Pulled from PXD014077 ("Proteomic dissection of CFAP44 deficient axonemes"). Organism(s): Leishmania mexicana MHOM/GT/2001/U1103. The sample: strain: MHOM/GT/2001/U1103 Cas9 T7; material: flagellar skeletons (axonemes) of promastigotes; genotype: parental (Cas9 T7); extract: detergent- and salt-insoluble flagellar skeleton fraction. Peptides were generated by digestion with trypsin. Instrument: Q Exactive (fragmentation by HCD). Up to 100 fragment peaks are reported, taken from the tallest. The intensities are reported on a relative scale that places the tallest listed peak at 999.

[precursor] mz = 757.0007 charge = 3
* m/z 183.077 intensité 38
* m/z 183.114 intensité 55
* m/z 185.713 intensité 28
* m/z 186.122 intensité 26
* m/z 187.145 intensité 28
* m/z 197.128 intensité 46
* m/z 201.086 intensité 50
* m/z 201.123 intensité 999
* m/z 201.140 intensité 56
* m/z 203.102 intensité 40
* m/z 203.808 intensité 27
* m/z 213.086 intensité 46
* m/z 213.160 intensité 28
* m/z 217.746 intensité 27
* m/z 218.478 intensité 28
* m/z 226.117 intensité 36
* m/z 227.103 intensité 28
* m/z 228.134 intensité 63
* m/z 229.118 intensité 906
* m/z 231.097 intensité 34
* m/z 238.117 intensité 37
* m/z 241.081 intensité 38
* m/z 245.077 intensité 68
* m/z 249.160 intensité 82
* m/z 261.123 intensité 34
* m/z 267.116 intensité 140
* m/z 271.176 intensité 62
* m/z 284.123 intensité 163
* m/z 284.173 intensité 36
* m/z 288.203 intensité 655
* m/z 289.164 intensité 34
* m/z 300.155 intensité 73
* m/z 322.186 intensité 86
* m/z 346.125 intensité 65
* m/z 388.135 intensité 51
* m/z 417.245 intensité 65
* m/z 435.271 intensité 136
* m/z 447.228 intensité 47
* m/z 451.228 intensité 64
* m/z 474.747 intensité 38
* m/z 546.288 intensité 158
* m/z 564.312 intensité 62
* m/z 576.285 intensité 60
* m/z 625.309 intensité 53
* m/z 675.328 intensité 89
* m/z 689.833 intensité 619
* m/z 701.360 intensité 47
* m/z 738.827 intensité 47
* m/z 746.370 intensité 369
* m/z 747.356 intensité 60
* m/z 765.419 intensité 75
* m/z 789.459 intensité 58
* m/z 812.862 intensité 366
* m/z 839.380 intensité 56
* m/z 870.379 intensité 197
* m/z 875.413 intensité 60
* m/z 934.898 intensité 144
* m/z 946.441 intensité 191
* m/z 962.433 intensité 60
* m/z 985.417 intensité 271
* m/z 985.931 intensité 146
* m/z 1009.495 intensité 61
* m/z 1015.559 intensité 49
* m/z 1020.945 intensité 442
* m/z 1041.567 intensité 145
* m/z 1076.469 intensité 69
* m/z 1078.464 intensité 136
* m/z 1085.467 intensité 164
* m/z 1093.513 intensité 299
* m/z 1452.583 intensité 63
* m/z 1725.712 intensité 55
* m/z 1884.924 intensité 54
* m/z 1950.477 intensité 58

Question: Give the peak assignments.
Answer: y2 +LR (288.20); y3 +E (417.25); y4 +E (546.29); y5 +E (675.33); y6 +A (746.37); y7 +E (875.41); y8 +A (946.44); y9 +F (1093.51); y10^2 +R (625.31); y11^2 +E (689.83); y12^2 +D (747.36); y13^2 +M (812.86); y14^2 +D (870.38); y15^2 +E (934.90); y16^2 +T (985.42); y17^2 +A (1020.95); y18^2 +E (1085.47); b2 +VE (229.12); b3 +A (300.16); y2-NH3 (271.18); y12-NH3^2 (738.83); a2 (201.12); int. EA-H2O (183.08); int. EA (201.09); int. TE-CO (203.10); int. TE-H2O (213.09); int. TE (231.10); int. ED (245.08); int. TED (346.13); int. EEE (388.14)

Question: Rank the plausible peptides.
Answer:
1. VEATEDMDERFAEAEEELR [very strong]

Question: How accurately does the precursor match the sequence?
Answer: The m/z should be 757.0024 in theory, so the error is -2.2 ppm.